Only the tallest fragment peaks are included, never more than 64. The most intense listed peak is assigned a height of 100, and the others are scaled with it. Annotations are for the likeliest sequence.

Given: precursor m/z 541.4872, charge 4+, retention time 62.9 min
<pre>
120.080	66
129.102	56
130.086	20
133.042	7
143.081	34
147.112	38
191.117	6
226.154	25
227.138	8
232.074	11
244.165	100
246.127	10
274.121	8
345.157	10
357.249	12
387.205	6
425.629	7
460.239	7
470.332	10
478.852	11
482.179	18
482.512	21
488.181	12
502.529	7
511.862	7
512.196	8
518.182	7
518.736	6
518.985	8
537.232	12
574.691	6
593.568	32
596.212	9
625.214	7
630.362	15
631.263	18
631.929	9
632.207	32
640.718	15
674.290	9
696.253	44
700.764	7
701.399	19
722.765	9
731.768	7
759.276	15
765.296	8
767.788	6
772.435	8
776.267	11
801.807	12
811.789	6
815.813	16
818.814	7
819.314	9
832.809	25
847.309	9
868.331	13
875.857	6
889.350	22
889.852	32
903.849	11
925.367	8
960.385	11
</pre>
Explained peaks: y1 +K at 147.11; y2 +P at 244.17; y3 +L at 357.25; y4 +L at 470.33; y5 +C(+57.02) at 630.36; y6 +A at 701.40; y7 +A at 772.44; y17(3+) at 674.29; b2 +AA at 143.08; b12(2+) at 696.25; b13(2+) +A at 731.77; b15(2+) +AC(+57.02) at 847.31; b16(2+) +L at 903.85; b17(2+) +L at 960.39; y1-18 at 129.10; y1-17 at 130.09; y2-18 at 226.15; y2-17 at 227.14; b13-18(2+) at 722.77; precursor-17(4+) at 537.23; int(AC(+57.02)) at 232.07; int(C(+57.02)L-28) at 246.13; int(C(+57.02)L) at 274.12; int(AC(+57.02)L) at 345.16; int(C(+57.02)LL) at 387.21; imm F at 120.08; imm C(cam) at 133.04
Peptide call: AAFTEC(+57.02)C(+57.02)QAADKAAC(+57.02)LLPK plus a calcium ion in place of two protons (+37.947 Da), site not determined, probability 0.40

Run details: The origin of the sample is Nitrososphaera viennensis EN76. The sample: strain: EN76; material: membrane protein complex (ammonia monooxygenase band); treatment: DSSO cross-linking; medium: freshwater medium with ammonium chloride and pyruvate, continuous culture; extract: DDM membrane extract, BN-PAGE band 7. The protein sample was treated with trypsin for digestion. Acquired on Q Exactive HF with HCD.